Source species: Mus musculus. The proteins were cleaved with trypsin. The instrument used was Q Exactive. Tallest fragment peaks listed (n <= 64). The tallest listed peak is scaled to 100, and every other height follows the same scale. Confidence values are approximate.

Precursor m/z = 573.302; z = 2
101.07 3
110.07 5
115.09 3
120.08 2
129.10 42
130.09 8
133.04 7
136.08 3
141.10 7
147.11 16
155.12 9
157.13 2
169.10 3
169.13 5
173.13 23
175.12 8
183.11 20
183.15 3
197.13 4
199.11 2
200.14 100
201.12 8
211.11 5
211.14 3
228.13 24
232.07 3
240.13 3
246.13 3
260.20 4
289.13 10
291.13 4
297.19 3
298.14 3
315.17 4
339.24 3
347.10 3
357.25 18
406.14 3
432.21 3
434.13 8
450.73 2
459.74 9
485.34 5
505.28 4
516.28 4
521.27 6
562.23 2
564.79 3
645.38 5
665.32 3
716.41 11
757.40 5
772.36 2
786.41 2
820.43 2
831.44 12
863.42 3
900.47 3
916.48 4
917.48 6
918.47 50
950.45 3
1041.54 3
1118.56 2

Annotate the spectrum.
147.11 y1 +K, 260.20 y2 +L, 357.25 y3 +P, 485.34 y4 +K, 645.38 y5 +C[Carbamidomethyl], 716.41 y6 +A, 831.44 y7 +D, 918.47 y8 +S, 459.74 y8²⁺, 516.28 y9²⁺ +L, 228.13 b2 +NL, 315.17 b3 +S, 129.10 y1-H2O, 130.09 y1-NH3, 339.24 y3-H2O, 900.47 y8-H2O, 450.73 y8-H2O²⁺, 211.11 b2-NH3, 298.14 b3-NH3, 200.14 a2, 564.79 precursor-NH3²⁺, 173.13 int(LS-CO), 183.11 int(LS-H2O), 183.15 int(PL-CO), 201.12 int(LS), 211.14 int(PL), 232.07 int(AC[Carbamidomethyl]), 289.13 int(C[Carbamidomethyl]K), 347.10 int(DAC[Carbamidomethyl]), 434.13 int(SDAC[Carbamidomethyl]), 133.04 C(cam) immonium

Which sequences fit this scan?
NLSDAC[Carbamidomethyl]KPLK, firm

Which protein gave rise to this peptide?
Histone-lysine N-methyltransferase NSD2 (Nsd2, Q8BVE8), residues 589 to 598.